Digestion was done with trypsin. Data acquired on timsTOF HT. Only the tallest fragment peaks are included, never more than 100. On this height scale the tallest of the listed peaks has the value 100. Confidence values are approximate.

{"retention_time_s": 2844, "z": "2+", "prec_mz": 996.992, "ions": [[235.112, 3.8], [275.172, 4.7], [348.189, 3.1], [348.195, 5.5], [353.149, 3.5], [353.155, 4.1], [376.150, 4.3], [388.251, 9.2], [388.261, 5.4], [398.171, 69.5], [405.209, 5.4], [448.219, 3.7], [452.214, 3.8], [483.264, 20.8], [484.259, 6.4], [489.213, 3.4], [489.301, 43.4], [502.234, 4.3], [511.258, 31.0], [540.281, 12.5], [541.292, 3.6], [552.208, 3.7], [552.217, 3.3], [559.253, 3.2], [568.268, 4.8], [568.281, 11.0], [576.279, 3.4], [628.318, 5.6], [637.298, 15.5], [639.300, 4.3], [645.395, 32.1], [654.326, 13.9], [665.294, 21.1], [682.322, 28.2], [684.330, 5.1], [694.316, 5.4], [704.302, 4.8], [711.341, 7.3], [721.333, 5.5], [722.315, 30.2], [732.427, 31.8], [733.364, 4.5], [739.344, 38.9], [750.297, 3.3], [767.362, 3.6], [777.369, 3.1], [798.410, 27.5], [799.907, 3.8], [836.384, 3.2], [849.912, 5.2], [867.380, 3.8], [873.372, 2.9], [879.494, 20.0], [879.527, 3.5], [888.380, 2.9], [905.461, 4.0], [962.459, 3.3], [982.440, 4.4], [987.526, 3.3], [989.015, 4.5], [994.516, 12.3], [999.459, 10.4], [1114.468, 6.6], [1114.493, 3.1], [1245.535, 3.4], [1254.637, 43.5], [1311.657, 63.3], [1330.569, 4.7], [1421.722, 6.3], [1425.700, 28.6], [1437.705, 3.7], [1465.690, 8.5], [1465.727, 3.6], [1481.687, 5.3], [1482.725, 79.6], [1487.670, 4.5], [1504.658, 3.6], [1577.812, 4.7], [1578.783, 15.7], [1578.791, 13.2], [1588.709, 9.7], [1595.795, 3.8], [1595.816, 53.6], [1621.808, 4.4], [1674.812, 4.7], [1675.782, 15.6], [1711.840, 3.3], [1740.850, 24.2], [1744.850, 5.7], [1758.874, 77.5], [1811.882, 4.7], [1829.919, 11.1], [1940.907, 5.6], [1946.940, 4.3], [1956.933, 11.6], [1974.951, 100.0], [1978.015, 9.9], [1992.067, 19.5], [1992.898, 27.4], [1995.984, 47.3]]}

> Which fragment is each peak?
- 275.172: y2 +QK
- 388.251: y3 +L
- 489.301: y4 +T
- 645.395: y6 +GV
- 732.427: y7 +S
- 879.494: y8 +F
- 994.516: y9 +D
- 1254.637: y11 +PY
- 1311.657: y12 +G
- 1425.700: y13 +N
- 1482.725: y14 +G
- 1595.816: y15 +L
- 798.410: y15^2
- 1758.874: y16 +Y
- 1829.919: y17 +A
- 235.112: b2 +YA
- 398.171: b3 +Y
- 511.258: b4 +L
- 568.281: b5 +G
- 682.322: b6 +N
- 739.344: b7 +G
- 836.384: b8 +P
- 999.459: b9 +Y
- 1114.493: b10 +D
- 1504.658: b14
- 1465.690: y14-NH3
- 733.364: y14-NH3^2
- 1577.812: y15-H2O
- 1578.783: y15-NH3
- 1740.850: y16-H2O
- 1811.882: y17-H2O
- 665.294: b6-NH3
- 721.333: b7-H2O
- 722.315: b7-NH3
- 982.440: b9-NH3
- 1330.569: b12-H2O
- 1487.670: b14-NH3
- 1588.709: b15-NH3
- 483.264: a4
- 540.281: a5
- 654.326: a6
- 348.195: int AYL
- 376.150: int PYD
- 448.219: int YLGN

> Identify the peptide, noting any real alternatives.
#1 YAYLGNGPYDFSGVTLQK (confidence 0.99)